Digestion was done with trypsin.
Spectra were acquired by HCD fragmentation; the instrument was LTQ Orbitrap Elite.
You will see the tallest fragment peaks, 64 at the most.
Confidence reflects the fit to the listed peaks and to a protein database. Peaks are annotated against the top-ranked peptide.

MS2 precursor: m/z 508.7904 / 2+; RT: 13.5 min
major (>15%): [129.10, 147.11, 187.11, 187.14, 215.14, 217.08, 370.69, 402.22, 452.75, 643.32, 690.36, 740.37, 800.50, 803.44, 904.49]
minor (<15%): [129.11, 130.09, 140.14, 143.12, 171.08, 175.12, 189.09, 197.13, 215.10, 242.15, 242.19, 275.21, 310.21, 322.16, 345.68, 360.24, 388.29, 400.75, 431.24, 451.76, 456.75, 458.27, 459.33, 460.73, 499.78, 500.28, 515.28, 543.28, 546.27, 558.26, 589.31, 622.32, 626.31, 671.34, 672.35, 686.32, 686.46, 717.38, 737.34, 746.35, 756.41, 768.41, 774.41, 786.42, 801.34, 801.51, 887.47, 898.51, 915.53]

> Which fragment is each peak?
129.10 (y1-H2O) | 130.09 (y1-NH3) | 147.11 (y1) | 189.09 (a2) | 217.08 (b2) | 275.21 (y2) | 388.29 (y3) | 400.75 (y7++) | 458.27 (y8++) | 459.33 (y4) | 499.78 (parent-H2O++) | 500.28 (parent-NH3++) | 558.26 (b5) | 686.46 (y6) | 800.50 (y7) | 898.51 (y8-NH3) | 915.53 (y8)

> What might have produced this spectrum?
TDNNIALKK
Estimated confidence: very strong

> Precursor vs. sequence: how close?
The m/z calculates to 508.7904, so the error is 0.0 ppm.